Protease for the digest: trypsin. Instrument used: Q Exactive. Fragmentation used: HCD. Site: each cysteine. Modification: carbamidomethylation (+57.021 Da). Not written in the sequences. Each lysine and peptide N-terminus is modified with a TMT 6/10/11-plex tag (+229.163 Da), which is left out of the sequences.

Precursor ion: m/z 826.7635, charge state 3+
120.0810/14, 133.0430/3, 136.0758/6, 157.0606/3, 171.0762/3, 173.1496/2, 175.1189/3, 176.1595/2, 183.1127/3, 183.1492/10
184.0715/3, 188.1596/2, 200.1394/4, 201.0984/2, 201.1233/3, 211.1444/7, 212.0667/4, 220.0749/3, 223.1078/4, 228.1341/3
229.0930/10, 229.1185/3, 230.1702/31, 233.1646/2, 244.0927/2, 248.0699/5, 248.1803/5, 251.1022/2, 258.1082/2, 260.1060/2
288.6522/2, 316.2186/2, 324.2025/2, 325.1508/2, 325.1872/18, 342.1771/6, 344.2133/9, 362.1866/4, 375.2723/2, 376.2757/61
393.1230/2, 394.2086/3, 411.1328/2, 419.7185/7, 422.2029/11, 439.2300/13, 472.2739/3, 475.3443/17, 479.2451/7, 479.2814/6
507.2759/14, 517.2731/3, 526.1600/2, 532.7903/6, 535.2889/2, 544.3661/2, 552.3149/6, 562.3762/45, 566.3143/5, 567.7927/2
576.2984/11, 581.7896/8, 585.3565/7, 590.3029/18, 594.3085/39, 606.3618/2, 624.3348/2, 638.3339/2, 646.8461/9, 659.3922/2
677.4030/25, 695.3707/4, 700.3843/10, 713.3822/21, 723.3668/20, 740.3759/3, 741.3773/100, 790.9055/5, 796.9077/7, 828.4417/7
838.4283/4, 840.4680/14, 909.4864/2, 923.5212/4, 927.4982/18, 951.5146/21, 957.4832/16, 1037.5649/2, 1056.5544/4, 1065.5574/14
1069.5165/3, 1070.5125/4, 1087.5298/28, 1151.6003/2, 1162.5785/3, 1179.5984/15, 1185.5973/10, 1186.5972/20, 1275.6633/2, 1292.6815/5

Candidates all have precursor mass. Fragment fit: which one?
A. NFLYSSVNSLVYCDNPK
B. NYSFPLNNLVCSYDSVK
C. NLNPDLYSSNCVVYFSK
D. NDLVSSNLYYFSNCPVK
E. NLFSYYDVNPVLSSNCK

Candidate B, NYSFPLNNLVCSYDSVK.

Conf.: high
Fragment annotation:
120.0810  immonium F
133.0430  immonium C(cam)
136.0758  immonium Y
183.1492  internal PL-CO
200.1394  internal LN-CO
201.0984  internal NN-CO
211.1444  internal PL
220.0749  internal CS-CO
223.1078  internal YS-CO
228.1341  internal LN
229.0930  internal NN
230.1702  cleaved tag
248.0699  internal CS
251.1022  internal YS
260.1060  internal VC
316.2186  a1
325.1872  internal PLN
342.1771  internal LNN
344.2133  b1
376.2757  y1
393.1230  internal CSY-H2O
411.1328  internal CSY
439.2300  internal PLNN
475.3443  y2
479.2814  a2
507.2759  b2
526.1600  internal CSYD
544.3661  y3-H2O
552.3149  internal PLNNL
562.3762  y3
566.3143  a3
576.2984  b3-H2O
594.3085  b3
659.3922  y4-H2O
677.4030  y4
713.3822  a4
723.3668  b4-H2O
741.3773  b4
838.4283  b5
840.4680  y5
909.4864  y6-H2O
923.5212  a6
927.4982  y6
951.5146  b6
1037.5649  a7
1065.5574  b7
1069.5165  y7-H2O
1070.5125  y7-NH3
1087.5298  y7
1151.6003  a8
1162.5785  b8-NH3
1179.5984  b8
1186.5972  y8
1275.6633  b9-NH3
1292.6815  b9